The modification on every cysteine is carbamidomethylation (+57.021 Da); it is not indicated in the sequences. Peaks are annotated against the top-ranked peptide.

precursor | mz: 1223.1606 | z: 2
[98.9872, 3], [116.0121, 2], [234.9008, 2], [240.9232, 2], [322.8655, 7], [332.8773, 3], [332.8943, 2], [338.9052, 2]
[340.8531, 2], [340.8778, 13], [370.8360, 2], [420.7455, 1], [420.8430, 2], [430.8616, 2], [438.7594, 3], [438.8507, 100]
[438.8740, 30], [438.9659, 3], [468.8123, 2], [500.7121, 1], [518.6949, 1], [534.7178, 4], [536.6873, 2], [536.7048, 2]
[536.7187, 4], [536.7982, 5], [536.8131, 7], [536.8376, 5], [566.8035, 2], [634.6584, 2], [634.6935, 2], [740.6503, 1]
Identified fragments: no ion series assigned
Proposed peptides: none found

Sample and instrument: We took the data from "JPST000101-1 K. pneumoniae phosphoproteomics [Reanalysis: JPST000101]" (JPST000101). Sampled organism(s): Klebsiella pneumoniae. The peptides result from digestion with trypsin. What were the spectra measured on? TripleTOF 5600.